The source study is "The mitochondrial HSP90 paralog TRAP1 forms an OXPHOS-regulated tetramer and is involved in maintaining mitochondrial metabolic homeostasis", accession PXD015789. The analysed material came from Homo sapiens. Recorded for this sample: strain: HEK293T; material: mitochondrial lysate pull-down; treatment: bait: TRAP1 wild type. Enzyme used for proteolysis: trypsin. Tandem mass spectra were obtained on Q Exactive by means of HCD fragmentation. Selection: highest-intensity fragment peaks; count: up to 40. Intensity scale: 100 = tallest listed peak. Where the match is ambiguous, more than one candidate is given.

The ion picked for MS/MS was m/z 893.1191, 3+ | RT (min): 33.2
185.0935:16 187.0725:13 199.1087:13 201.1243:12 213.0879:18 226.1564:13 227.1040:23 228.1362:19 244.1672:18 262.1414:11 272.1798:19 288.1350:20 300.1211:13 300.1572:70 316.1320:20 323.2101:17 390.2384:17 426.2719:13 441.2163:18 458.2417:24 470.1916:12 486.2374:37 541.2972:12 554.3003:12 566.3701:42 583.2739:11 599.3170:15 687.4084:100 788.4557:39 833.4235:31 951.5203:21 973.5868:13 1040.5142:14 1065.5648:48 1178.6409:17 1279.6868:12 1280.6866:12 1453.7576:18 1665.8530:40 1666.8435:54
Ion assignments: 262.1414 is y(2) +DK; 390.2384 is y(3) +K; 687.4084 is y(6) +PSL; 788.4557 is y(7) +T; 951.5203 is y(8) +Y; 1065.5648 is y(9) +N; 1178.6409 is y(10) +I; 1279.6868 is y(11) +T; 1453.7576 is y(13) +SS; 1665.8530 is y(15) +PD; 833.4235 is y(15) 2+; 300.1572 is b(3) +GLE; 486.2374 is b(4) +W; 599.3170 is b(5) +I; 458.2417 is a(4); 185.0935 is int. PS; 187.0725 is int. GE; 199.1087 is int. TP; 201.1243 is int. SL; 213.0879 is int. PD; 228.1362 is int. IN; 288.1350 is int. EW-CO; 300.1211 is int. PDS; 316.1320 is int. EW; 426.2719 is int. PSLK; 541.2972 is int. PSLKD; 1280.6866 is y(11) M+1; 1666.8435 is y(15) M+1
Ranking:
1. GLEWIGEINPDSSTINYTPSLKDK, probability 0.98
Modifications: none
Elemental formula: C119H185N29O41
Calculated monoisotopic mass: 2676.3283 Da
Measured neutral mass: 2676.335 Da
Order not shown by the fragments: G1-E3, G6-N9, P10-D11, P19-L21, D23-K24